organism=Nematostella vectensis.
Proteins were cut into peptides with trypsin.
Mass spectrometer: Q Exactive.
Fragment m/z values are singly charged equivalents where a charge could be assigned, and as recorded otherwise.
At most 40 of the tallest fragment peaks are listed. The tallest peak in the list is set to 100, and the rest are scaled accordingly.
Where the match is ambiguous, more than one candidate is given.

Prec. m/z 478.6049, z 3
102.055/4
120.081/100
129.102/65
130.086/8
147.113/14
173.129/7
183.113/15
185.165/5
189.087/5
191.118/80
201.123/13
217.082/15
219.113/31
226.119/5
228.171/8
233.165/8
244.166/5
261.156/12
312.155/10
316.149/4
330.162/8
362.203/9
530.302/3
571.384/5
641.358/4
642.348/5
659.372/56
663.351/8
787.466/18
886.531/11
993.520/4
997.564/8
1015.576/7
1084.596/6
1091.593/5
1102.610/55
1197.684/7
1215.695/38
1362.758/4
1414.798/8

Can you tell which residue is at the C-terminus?
K, that is, lysine.

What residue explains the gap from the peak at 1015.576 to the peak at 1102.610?
For a gap of 87.034, the match is serine (S), with residue mass 87.032.

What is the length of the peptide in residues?
Residues: 13.

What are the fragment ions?
ion	m/z
imm(E)	102.055
imm(F)	120.081
y1-H2O	129.102
y1-NH3	130.086
y1	147.113
internal LS-CO	173.129
internal LS-H2O	183.113
internal SE-CO	189.087
a2	191.118
internal LS	201.123
internal SE	217.082
b2	219.113
internal VK	228.171
y2	261.156
internal SEV	316.149
y3	362.203
y6-H2O	641.358
y6-NH3	642.348
y6	659.372
y7	787.466
y8	886.531
y9-H2O	997.564
y9	1015.576
y10-H2O	1084.596
y10	1102.610
y11-H2O	1197.684
y11	1215.695
y12	1362.758

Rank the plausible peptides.
AFLSEVKPSITNK [99%]